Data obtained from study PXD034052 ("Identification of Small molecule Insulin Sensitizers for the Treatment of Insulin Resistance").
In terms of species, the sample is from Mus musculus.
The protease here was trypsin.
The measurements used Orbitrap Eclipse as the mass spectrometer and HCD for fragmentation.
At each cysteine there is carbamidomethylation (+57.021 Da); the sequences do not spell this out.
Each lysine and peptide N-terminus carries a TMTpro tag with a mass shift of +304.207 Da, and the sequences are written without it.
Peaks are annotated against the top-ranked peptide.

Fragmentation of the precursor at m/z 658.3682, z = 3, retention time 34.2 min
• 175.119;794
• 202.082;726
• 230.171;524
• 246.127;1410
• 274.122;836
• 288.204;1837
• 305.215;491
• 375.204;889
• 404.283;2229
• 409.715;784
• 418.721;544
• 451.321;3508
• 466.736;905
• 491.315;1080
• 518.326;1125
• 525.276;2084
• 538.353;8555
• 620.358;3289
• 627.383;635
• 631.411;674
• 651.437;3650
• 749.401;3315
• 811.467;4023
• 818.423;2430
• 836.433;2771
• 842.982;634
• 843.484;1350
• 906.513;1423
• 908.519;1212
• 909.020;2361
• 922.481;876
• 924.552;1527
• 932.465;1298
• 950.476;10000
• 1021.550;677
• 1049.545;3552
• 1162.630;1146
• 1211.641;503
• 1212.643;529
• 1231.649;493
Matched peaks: b6 (950.48), y2 (538.35), y4 (811.47), y3 (651.44), b7 (1049.55), y1 (451.32), b4 (749.40), b3 (620.36), b5 (836.43), b5-H2O (818.42), b1 (404.28), y5 (924.55), internal-LC-CO (246.13), b6-H2O (932.47), b8 (1162.63), b2 (491.32), a6 (922.48), internal-LC (274.12), internal-SN (202.08), a7 (1021.55), cleaved tag (305.22)
What it could be:
1. VSEESNVLCLSK (confident)
Modified residues: only the fixed ones
Calculated mass: 1972.0796 Da
Precursor error: +1.6 ppm
Share of listed intensity explained: 75%
Bonds covered: 11 of 11
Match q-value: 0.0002
Protein's organism: Mus musculus
Precursor neutral mass: 1972.083 Da